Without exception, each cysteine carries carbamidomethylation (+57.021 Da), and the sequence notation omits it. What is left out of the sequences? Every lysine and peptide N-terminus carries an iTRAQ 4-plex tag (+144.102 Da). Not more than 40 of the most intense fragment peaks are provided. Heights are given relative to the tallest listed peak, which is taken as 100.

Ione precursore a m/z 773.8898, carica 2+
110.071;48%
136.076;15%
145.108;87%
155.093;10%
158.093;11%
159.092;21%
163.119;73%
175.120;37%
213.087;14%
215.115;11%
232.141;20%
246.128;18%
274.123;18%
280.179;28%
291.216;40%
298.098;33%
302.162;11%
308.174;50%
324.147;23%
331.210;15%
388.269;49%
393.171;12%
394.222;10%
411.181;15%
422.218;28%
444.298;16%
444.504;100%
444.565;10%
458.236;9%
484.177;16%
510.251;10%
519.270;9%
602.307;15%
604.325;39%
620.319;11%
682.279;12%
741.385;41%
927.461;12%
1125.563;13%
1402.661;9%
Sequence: YNPTWHCIVGR
Match confidence: 99%
Mods: only the fixed ones
Formula: C67[13C]3H103N20[15N]O17S
Mass error: +1.2 ppm
Intensity explained: 67%
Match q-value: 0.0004
Order not shown by the fragments: none
Annotation: 175.12 [y1] | 232.14 [y2] | 331.21 [y3] | 444.30 [y4] | 604.33 [y5] | 741.39 [y6] | 927.46 [y7] | 1125.56 [y9] | 308.17 [b1] | 422.22 [b2] | 519.27 [b3] | 620.32 [b4] | 158.09 [y1-NH3] | 215.12 [y2-NH3] | 602.31 [b4-H2O] | 280.18 [a1] | 394.22 [a2] | 246.13 [CI-CO internal] | 274.12 [CI internal] | 298.10 [HC internal] | 324.15 [WH internal] | 411.18 [HCI internal] | 484.18 [WHC internal] | 510.25 [HCIV internal] | 682.28 [PTWHC internal] | 110.07 [imm(H)] | 136.08 [imm(Y)] | 159.09 [imm(W)] | 145.11 [whole tag]

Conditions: This one is from Homo sapiens. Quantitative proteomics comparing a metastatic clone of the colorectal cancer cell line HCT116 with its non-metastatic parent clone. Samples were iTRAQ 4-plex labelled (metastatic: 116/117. Sample conditions: strain: HCT116; material: cells; health: colorectal cancer; itraq mix: metastatic clone (116, 117) vs non-metastatic parent clone (114, 115). Peptides were generated by digestion with trypsin. The spectra were recorded on LTQ Orbitrap Velos.